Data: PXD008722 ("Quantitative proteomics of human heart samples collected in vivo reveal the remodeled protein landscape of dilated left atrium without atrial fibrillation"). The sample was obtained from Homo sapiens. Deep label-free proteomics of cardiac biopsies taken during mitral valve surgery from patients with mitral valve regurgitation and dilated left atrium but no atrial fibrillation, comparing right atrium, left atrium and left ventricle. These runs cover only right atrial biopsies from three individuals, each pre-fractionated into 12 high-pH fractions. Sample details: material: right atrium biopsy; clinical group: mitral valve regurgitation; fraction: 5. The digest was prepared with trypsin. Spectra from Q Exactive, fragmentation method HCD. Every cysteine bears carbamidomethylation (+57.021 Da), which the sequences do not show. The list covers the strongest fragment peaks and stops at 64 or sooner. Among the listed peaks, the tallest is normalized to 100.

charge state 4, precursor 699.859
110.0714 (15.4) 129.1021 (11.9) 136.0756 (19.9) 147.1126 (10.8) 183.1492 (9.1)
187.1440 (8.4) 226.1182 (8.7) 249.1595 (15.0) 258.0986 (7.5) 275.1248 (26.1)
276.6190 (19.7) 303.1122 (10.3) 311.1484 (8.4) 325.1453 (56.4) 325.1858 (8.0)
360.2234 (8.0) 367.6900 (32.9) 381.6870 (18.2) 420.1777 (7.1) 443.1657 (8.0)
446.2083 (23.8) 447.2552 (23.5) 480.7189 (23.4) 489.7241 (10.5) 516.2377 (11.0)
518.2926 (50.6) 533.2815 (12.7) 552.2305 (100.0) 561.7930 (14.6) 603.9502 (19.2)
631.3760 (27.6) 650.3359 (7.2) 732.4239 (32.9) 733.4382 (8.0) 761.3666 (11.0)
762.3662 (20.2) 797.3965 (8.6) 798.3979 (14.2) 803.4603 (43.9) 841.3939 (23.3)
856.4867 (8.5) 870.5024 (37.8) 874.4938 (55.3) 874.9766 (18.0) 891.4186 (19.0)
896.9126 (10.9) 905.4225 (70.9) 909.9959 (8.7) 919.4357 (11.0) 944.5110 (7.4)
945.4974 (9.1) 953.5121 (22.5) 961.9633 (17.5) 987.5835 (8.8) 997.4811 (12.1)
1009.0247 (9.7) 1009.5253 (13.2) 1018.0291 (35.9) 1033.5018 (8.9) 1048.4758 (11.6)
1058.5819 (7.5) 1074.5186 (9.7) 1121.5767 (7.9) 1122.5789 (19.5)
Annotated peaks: 110.07: H immonium; 129.10: y1-H2O; 136.08: Y immonium; 147.11: y1; 275.12: b2; 276.62: b4²⁺; 325.15: b5²⁺; 325.19: internal-NPL; 360.22: y3; 381.69: b6²⁺; 420.18: b3-H2O; 446.21: b7²⁺; 447.26: y4; 480.72: b8-H2O²⁺; 489.72: b8²⁺; 516.24: b9-H2O²⁺; 518.29: y5; 552.23: b4; 603.95: b15³⁺; 631.38: y6; 732.42: y7; 762.37: b6; 803.46: y8; 841.39: b14²⁺; 856.49: y9-H2O; 874.49: y9; 896.91: b15-NH3²⁺; 905.42: b15²⁺; 910.00: y17²⁺; 944.51: y18-H2O²⁺; 953.51: y18²⁺; 961.96: b16²⁺; 987.58: y10; 997.48: b17²⁺; 1009.02: y19-H2O²⁺; 1009.53: y19-NH3²⁺; 1018.03: y19²⁺; 1074.52: b19-H2O²⁺
ID: HHYNPLESASFRQNQLAATLASNVK, probability 99%
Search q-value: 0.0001
Neutral mass: 2795.407 Da
Order not shown by the fragments: Y3-N4, A9-N14, N23-V24